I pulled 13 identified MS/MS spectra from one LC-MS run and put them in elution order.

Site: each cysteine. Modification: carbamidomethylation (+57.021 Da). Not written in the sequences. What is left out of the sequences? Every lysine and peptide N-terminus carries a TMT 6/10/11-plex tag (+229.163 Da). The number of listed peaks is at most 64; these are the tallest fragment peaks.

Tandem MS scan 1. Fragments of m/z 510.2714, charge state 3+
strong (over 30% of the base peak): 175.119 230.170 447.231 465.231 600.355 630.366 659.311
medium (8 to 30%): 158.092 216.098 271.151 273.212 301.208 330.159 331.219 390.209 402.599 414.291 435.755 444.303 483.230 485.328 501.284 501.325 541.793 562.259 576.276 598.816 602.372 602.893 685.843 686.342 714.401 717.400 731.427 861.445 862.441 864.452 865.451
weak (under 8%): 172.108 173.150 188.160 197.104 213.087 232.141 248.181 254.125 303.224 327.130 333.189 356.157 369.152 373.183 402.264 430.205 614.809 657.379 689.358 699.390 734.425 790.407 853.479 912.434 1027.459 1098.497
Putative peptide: ALADGGRPDNTGR
Confidence: 99%
Alternatives: none
Molecular formula: C59[13C]4H106N21[15N]O22; Monoisotopic mass: 1527.7957 Da; Explained intensity: 65%; Bonds covered: 12 of 12; Taxon: Homo sapiens
Fragment matches: {"y1-NH3": 158.092, "y1": 175.119, "internal-PD": 213.087, "internal-NT": 216.098, "whole tag": 230.170, "y2": 232.141, "internal-GGR": 271.151, "a1": 273.212, "b1": 301.208, "internal-PDN": 327.130, "y6(2+)": 330.159, "y3": 333.189, "b2": 414.291, "y4-NH3": 430.205, "b7(2+)": 435.755, "y4": 447.231, "y9(2+)": 465.231, "internal-RPDN": 483.230, "b3": 485.328, "b9(2+)": 541.793, "y5": 562.259, "b10(2+)": 598.816, "b4": 600.355, "y12(2+)": 614.809, "b5": 657.379, "y6": 659.311, "b6": 714.401, "b7-NH3": 853.479, "y9-NH3": 912.434, "y10-NH3": 1027.459, "y11-NH3": 1098.497}

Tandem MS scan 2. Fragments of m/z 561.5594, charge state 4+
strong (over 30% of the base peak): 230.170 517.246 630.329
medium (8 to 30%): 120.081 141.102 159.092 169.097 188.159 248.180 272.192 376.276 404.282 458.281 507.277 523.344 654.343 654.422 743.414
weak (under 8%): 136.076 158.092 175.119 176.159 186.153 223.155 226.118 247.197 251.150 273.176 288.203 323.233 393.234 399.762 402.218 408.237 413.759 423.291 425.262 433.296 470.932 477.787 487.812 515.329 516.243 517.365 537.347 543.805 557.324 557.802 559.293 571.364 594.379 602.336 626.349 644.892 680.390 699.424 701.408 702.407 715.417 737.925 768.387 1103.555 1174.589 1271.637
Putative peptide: YNFNADTNVELSLRK via the M+1 peak
Confidence: 95%
Alternatives: none
Molecular formula: C94[13C]8H162N24[15N]2O30; Monoisotopic mass: 2241.2159 Da; Explained intensity: 31%; Bonds covered: 11 of 14; Taxon: Homo sapiens
Fragment matches: {"immonium F": 120.081, "immonium Y": 136.076, "whole tag": 230.170, "y3(2+)": 323.233, "y1": 376.276, "b1": 393.234, "y5(2+)": 423.291, "y6(2+)": 487.812, "b2": 507.277, "y7(2+)": 537.347, "a3": 626.349, "y9(2+)": 644.892, "b3": 654.343, "y10(2+)": 702.407, "y11(2+)": 737.925, "b4": 768.387}

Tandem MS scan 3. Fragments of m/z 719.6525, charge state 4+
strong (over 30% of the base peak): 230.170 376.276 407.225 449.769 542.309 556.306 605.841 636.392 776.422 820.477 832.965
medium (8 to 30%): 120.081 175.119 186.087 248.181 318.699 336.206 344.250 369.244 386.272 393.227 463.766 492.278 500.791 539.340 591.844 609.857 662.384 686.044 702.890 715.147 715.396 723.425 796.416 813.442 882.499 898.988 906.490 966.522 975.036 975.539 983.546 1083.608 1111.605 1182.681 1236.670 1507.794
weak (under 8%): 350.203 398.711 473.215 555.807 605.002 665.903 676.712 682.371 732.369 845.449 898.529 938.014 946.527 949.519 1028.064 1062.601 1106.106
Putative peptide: RPSENLGQVLFGERIEPSPYK via the M+1 peak
Confidence: 99%
Alternatives: none
Molecular formula: C124[13C]8H210N32[15N]2O37; Monoisotopic mass: 2873.5805 Da; Explained intensity: 74%; Bonds covered: 17 of 20; Taxon: Homo sapiens
Fragment matches: {"immonium F": 120.081, "internal-GQ": 186.087, "whole tag": 230.170, "y3(2+)": 318.699, "b4(2+)": 350.203, "y1": 376.276, "b1": 386.272, "b5-NH3(2+)": 398.711, "b5(2+)": 407.225, "b6(2+)": 463.766, "b7(2+)": 492.278, "y2": 539.340, "b8(2+)": 556.306, "b14(3+)": 605.002, "b9(2+)": 605.841, "y8(2+)": 609.857, "y3": 636.392, "b10(2+)": 662.384, "b4-NH3": 682.371, "y10(2+)": 702.890, "precursor-NH3(4+)": 715.147, "precursor-NH3(4+) M+1": 715.396, "y4": 723.425, "y11(2+)": 776.422, "b5-NH3": 796.416, "b5": 813.442, "y5": 820.477, "y12(2+)": 832.965, "y13(2+)": 882.499, "y14-NH3(2+)": 938.014, "y14(2+)": 946.527, "y6": 949.519, "b7-NH3": 966.522, "y15(2+)": 975.036, "y15(2+) M+1": 975.539, "b7": 983.546, "b16(2+)": 1028.064, "y7": 1062.601, "a8": 1083.608, "b8": 1111.605}

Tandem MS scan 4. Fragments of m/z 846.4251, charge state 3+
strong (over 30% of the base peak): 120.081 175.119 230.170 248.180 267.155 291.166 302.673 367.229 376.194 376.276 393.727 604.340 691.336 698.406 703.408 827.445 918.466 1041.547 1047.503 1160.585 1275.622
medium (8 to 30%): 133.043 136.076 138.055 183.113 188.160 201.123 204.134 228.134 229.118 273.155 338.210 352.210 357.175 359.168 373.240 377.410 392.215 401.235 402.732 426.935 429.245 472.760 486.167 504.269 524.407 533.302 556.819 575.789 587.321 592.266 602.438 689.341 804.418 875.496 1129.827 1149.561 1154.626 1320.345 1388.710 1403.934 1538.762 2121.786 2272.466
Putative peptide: HPS[-18.0106]AVTACNLDLENLVTDSNR
Confidence: 85%
Alternatives: none
Molecular formula: C103[13C]4H174N31[15N]O37S; Monoisotopic mass: 2536.2543 Da; Explained intensity: 61%; Bonds covered: 16 of 20; Taxon: Homo sapiens
Fragment matches: {"immonium C(cam)": 133.043, "y1": 175.119, "internal-VT-H2O": 183.113, "internal-VT": 201.123, "internal-NL": 228.134, "internal-LD": 229.118, "whole tag": 230.170, "b3(2+)": 267.155, "b4(2+)": 302.673, "b5(2+)": 352.210, "internal-LEN": 357.175, "y3-NH3": 359.168, "b1": 367.229, "y3": 376.194, "b6-H2O(2+)": 393.727, "b6(2+)": 402.732, "b7-H2O(2+)": 429.245, "b3": 533.302, "y5": 592.266, "b4": 604.340, "b11(2+)": 689.341, "y6": 691.336, "b5": 703.408, "y7": 804.418, "b7": 875.496, "y8": 918.466, "y9": 1047.503, "b9": 1149.561, "y10": 1160.585, "y11": 1275.622, "y12": 1388.710}

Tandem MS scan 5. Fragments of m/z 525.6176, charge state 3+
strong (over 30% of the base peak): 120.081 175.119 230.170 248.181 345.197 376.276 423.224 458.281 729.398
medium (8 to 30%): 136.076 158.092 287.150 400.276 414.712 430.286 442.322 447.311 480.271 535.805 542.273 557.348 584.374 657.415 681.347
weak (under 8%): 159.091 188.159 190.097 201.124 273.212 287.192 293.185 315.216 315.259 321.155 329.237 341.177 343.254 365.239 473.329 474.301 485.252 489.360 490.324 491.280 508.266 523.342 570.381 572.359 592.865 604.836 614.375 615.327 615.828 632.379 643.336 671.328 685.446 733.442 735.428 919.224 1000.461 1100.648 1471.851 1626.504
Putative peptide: DIVGDFRGFYR via the M+1 peak
Confidence: 99%
Alternatives: none
Molecular formula: C70[13C]4H109N18[15N]O19; Monoisotopic mass: 1572.8252 Da; Explained intensity: 65%; Bonds covered: 8 of 10; Taxon: Homo sapiens
Fragment matches: {"immonium F": 120.081, "immonium Y": 136.076, "y1-NH3": 158.092, "y1": 175.119, "whole tag": 230.170, "y2-NH3": 321.155, "y5-NH3(2+)": 341.177, "b1": 345.197, "y6-NH3(2+)": 414.712, "y6(2+)": 423.224, "a2": 430.286, "b2": 458.281, "y3": 485.252, "internal-FRGF": 508.266, "y4": 542.273, "b3": 557.348, "b4": 614.375, "y10(2+)": 615.327, "y10(2+) M+1": 615.828, "y5-NH3": 681.347, "b5": 729.398, "y8-NH3": 1000.461}

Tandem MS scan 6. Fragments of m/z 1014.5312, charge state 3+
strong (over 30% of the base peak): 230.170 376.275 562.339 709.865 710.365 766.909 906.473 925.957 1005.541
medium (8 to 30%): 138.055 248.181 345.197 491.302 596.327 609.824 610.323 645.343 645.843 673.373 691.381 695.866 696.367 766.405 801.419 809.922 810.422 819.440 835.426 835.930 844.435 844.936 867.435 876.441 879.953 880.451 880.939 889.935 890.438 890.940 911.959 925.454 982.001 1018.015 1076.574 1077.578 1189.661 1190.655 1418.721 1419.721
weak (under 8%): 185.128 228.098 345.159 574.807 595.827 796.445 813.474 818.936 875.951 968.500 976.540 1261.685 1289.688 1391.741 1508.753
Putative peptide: DNRVVYGGGAAEISCALAVSQEADK via the M+3 peak
Confidence: 99%
Alternatives: none
Molecular formula: C123[13C]8H214N34[15N]2O44S; Monoisotopic mass: 3037.5544 Da; Explained intensity: 76%; Bonds covered: 18 of 24; Taxon: Homo sapiens
Fragment matches: {"internal-AL": 185.128, "whole tag": 230.170, "internal-CAL": 345.159, "b1": 345.197, "y1": 376.275, "y2": 491.302, "y3": 562.339, "b10(2+)": 609.824, "b10(2+) M+1": 610.323, "b11(2+)": 645.343, "b11(2+) M+1": 645.843, "y4-H2O": 673.373, "y4": 691.381, "b12(2+)": 709.865, "b12(2+) M+1": 710.365, "b13(2+)": 766.405, "b13(2+) M+1": 766.909, "b5-NH3": 796.445, "b14(2+)": 809.922, "b14(2+) M+1": 810.422, "b5": 813.474, "y5": 819.440, "b15-H2O(2+)": 880.939, "b15(2+)": 889.935, "b15(2+) M+1": 890.438, "b15(2+) M+2": 890.940, "y6": 906.473, "b16(2+)": 925.454, "b16(2+) M+1": 925.957, "b6": 976.540, "b17(2+)": 982.001, "y7": 1005.541, "y8": 1076.574, "y8 M+1": 1077.578, "y9": 1189.661, "y9 M+1": 1190.655, "a11": 1261.685, "b11": 1289.688, "b12": 1418.721, "b12 M+1": 1419.721}

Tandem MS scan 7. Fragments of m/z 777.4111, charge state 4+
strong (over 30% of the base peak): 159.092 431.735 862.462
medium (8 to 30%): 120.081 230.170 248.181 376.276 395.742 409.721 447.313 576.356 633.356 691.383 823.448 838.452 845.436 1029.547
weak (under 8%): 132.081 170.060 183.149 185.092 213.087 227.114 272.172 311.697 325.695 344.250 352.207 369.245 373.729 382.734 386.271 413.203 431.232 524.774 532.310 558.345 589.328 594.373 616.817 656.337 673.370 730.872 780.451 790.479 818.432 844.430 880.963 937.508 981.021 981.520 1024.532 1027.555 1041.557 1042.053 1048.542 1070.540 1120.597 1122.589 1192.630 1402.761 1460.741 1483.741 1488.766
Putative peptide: RYTPDWPSLDSRPLPAWFDEAK via the M+1 peak
Confidence: 99%
Alternatives: none
Molecular formula: C139[13C]8H215N33[15N]2O39; Monoisotopic mass: 3104.6126 Da; Explained intensity: 79%; Bonds covered: 16 of 21; Taxon: Homo sapiens
Fragment matches: {"immonium F": 120.081, "immonium W": 159.092, "internal-PS": 185.092, "internal-PD": 213.087, "whole tag": 230.170, "b3(2+)": 325.695, "y1": 376.276, "b1": 386.271, "internal-PSLD": 413.203, "b5(2+)": 431.735, "y2": 447.313, "b6(2+)": 524.774, "b2-NH3": 532.310, "y3-H2O": 558.345, "y3": 576.356, "b8(2+)": 616.817, "b3-NH3": 633.356, "internal-PSLDSR": 656.337, "y4-H2O": 673.370, "y4": 691.383, "b10(2+)": 730.872, "y12(2+)": 823.448, "y5": 838.452, "b5-NH3": 845.436, "b5": 862.462, "y13(2+)": 880.963, "y14(2+)": 937.508, "y15(2+)": 981.021, "y15(2+) M+1": 981.520, "y6": 1024.532, "y16(2+)": 1029.547, "b16(2+)": 1041.557, "b16(2+) M+1": 1042.053, "b6": 1048.542, "y17(2+)": 1122.589, "y8": 1192.630, "y10": 1402.761, "b10": 1460.741}

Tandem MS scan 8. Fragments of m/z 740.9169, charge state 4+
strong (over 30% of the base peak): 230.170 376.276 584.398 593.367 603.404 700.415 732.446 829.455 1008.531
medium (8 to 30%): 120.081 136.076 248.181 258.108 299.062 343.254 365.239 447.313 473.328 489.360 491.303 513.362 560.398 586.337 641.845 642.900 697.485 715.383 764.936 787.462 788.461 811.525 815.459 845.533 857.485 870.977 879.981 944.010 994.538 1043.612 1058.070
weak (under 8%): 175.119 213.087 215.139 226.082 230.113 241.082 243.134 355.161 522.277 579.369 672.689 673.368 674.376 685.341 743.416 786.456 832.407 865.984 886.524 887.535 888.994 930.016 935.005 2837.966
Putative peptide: LNEELKVDEETQEVLENLK via the M+1 peak
Confidence: 99%
Alternatives: none
Molecular formula: C121[13C]12H222N27[15N]3O44; Monoisotopic mass: 2958.6370 Da; Explained intensity: 60%; Bonds covered: 16 of 18; Taxon: Homo sapiens
Fragment matches: {"internal-EL-CO": 215.139, "internal-TQ": 230.113, "whole tag": 230.170, "internal-EL": 243.134, "internal-QE": 258.108, "b1": 343.254, "y1": 376.276, "y2": 489.360, "b3": 586.337, "b6(2+)": 593.367, "y3": 603.404, "b7(2+)": 642.900, "b8(2+)": 700.415, "b4": 715.383, "y4": 732.446, "b9(2+)": 764.936, "b10(2+)": 829.455, "y5": 845.533, "b11-H2O(2+)": 870.977, "b11(2+)": 879.981, "b12-H2O(2+)": 935.005, "b12(2+)": 944.010, "b13(2+)": 1008.531, "b14(2+)": 1058.070}

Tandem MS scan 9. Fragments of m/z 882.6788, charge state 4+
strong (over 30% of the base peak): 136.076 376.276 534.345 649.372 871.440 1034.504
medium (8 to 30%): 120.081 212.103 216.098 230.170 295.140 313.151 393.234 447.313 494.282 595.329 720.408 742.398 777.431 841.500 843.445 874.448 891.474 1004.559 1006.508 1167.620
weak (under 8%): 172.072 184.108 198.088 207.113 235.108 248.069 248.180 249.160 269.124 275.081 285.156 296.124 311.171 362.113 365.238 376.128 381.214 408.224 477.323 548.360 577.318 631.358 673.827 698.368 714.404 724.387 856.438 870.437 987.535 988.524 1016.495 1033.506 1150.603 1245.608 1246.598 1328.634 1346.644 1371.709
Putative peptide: YTTFEYPNTISFSCNTGFYLNGADSAK via the M+1 peak
Confidence: 90%
Alternatives: YTTFEYPNTISFSCN[+0.9840]TGFYLNGADSAK (5%)
Molecular formula: C154[13C]8H234N34[15N]2O50S; Monoisotopic mass: 3525.6804 Da; Explained intensity: 92%; Bonds covered: 18 of 26; Taxon: Homo sapiens
Fragment matches (top candidate): {"immonium F": 120.081, "immonium Y": 136.076, "internal-NG": 172.072, "internal-PN-CO": 184.108, "internal-NT-H2O": 198.088, "internal-SF-CO": 207.113, "internal-PN": 212.103, "internal-NT": 216.098, "whole tag": 230.170, "internal-SF": 235.108, "internal-SC": 248.069, "internal-CN": 275.081, "internal-LNG": 285.156, "internal-PNT-H2O": 295.140, "internal-PNT": 313.151, "internal-SCN": 362.113, "a1": 365.238, "internal-CNT": 376.128, "y1": 376.276, "b1": 393.234, "y2": 447.313, "b2": 494.282, "y3": 534.345, "b3-H2O": 577.318, "b3": 595.329, "y4-H2O": 631.358, "y4": 649.372, "a4": 714.404, "y5": 720.408, "b4-H2O": 724.387, "b4": 742.398, "y6": 777.431, "a5": 843.445, "b5": 871.440, "y7-NH3": 874.448, "y7": 891.474, "y8-NH3": 987.535, "y8": 1004.559, "a6": 1006.508, "b6-H2O": 1016.495, "b6": 1034.504, "y9-NH3": 1150.603, "y9": 1167.620, "b8": 1245.608, "y22(2+)": 1328.634, "b9": 1346.644, "y11": 1371.709}

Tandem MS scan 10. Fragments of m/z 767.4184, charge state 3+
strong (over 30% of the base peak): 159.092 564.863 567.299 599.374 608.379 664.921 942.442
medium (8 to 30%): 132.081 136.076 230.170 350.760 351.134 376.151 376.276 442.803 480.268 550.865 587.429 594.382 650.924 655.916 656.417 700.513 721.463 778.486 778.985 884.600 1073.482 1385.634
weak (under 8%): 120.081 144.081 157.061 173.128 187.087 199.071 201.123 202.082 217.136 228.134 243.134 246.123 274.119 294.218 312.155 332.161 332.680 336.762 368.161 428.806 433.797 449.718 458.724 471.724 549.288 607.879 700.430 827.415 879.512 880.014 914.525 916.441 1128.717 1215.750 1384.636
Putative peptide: KLPSPFSLLNSDSSWY via the M+1 peak
Confidence: 99%
Alternatives: none
Molecular formula: C102[13C]8H165N21[15N]2O30; Monoisotopic mass: 2298.2302 Da; Explained intensity: 60%; Bonds covered: 10 of 15; Taxon: Homo sapiens
Fragment matches: {"immonium F": 120.081, "immonium Y": 136.076, "immonium W": 159.092, "internal-SL-CO": 173.128, "internal-SL": 201.123, "internal-NS": 202.082, "internal-LN": 228.134, "whole tag": 230.170, "internal-SW-CO": 246.123, "internal-SW": 274.119, "b1(2+)": 294.218, "internal-SPF": 332.161, "b2(2+)": 350.760, "y2": 368.161, "b4-H2O(2+)": 433.797, "b4(2+)": 442.803, "b6(2+)": 564.863, "b1": 587.429, "b7-H2O(2+)": 599.374, "b7(2+)": 608.379, "b8-H2O(2+)": 655.916, "b8-H2O(2+) M+1": 656.417, "b8(2+)": 664.921, "b2": 700.513, "b9(2+)": 721.463, "b10(2+)": 778.486, "b10(2+) M+1": 778.985, "b12(2+)": 879.512, "b12(2+) M+1": 880.014, "b4": 884.600, "b13-NH3(2+)": 914.525, "b6": 1128.717, "b7": 1215.750}

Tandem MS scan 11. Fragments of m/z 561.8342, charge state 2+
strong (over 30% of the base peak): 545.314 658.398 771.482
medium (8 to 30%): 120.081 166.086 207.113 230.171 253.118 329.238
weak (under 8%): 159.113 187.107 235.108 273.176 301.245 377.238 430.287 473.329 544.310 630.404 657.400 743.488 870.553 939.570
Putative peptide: VTDIIVSF
Confidence: 99%
Alternatives: none
Molecular formula: C50[13C]4H88N9[15N]O15; Monoisotopic mass: 1121.6535 Da; Explained intensity: 94%; Bonds covered: 7 of 7; Taxon: Homo sapiens
Fragment matches: {"immonium F": 120.081, "internal-VS-CO": 159.113, "y1": 166.086, "internal-VS": 187.107, "whole tag": 230.171, "y2-H2O": 235.108, "y2": 253.118, "a1": 301.245, "b1": 329.238, "b2": 430.287, "b3": 545.314, "a4": 630.404, "b4": 658.398, "a5": 743.488, "b5": 771.482, "b6": 870.553, "b7-H2O": 939.570}

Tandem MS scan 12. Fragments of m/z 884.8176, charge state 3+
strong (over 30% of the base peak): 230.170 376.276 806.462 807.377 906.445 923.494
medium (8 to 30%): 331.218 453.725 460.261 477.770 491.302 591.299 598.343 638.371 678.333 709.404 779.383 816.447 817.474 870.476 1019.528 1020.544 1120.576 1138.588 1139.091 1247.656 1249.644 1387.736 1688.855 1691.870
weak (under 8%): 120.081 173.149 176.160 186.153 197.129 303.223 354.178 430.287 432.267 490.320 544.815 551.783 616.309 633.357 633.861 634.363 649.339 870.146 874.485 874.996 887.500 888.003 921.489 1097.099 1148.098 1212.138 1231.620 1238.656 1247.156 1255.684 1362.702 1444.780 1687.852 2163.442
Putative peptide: TEMSEVLTEILRVDPAFDK via the M+1 peak
Confidence: 99%
Alternatives: none
Molecular formula: C112[13C]8H197N25[15N]2O37S; Monoisotopic mass: 2650.4293 Da; Explained intensity: 70%; Bonds covered: 16 of 18; Taxon: Homo sapiens
Fragment matches: {"immonium F": 120.081, "whole tag": 230.170, "a1": 303.223, "b1": 331.218, "y1": 376.276, "a2": 432.267, "b2": 460.261, "y2": 491.302, "b3": 591.299, "y3": 638.371, "b4": 678.333, "y4": 709.404, "a5": 779.383, "y5": 806.462, "b5": 807.377, "b12(2+)": 816.447, "b6": 906.445, "y6": 921.489, "b14(2+)": 923.494, "b7": 1019.528, "b8": 1120.576, "b18(2+)": 1138.588, "b18(2+) M+1": 1139.091, "b10": 1362.702}

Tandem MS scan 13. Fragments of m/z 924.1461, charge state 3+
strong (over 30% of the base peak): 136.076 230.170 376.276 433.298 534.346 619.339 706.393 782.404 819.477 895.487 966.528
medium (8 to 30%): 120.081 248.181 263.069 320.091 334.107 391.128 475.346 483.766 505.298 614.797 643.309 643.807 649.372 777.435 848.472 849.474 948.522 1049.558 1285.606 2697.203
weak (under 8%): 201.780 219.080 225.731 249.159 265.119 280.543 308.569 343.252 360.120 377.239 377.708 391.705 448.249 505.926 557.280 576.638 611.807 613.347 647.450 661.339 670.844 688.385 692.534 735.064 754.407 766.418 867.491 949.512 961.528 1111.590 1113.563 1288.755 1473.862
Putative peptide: FQNYLAM[+15.9949]DGFLLYELGDTGK via the M+1 peak
Confidence: 99%
Alternatives: none
Molecular formula: C122[13C]8H195N25[15N]2O37S; Monoisotopic mass: 2768.4137 Da; Explained intensity: 73%; Bonds covered: 16 of 19; Taxon: Homo sapiens
Fragment matches: {"immonium F": 120.081, "immonium Y": 136.076, "internal-AM[+15.9949]": 219.080, "whole tag": 230.170, "internal-M[+15.9949]D": 263.069, "internal-M[+15.9949]DG": 320.091, "internal-AM[+15.9949]D": 334.107, "y1": 376.276, "b1": 377.239, "internal-AM[+15.9949]DG": 391.128, "y2": 433.298, "b2": 505.298, "y3": 534.346, "b3": 619.339, "y4": 649.372, "y5-H2O": 688.385, "y5": 706.393, "a4": 754.407, "b4": 782.404, "y6": 819.477, "a5": 867.491, "b5": 895.487, "y7": 948.522, "b6": 966.528, "b7-CH4SO": 1049.558, "y8": 1111.590, "b7": 1113.563, "b9": 1285.606}

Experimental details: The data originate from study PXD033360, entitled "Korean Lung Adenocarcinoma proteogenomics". This one is from Homo sapiens. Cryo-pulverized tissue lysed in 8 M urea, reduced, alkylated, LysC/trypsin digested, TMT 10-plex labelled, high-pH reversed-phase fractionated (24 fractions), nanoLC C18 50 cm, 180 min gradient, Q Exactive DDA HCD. Recorded for this sample: material: lung tissue; clinical group: never-smoker lung adenocarcinoma without EGFR or ALK alteration; extract: tryptic peptides, high-pH reversed-phase fraction, global proteome; fraction: 5. Digestion of the proteins employed trypsin. Spectra were recorded on Q Exactive using HCD fragmentation.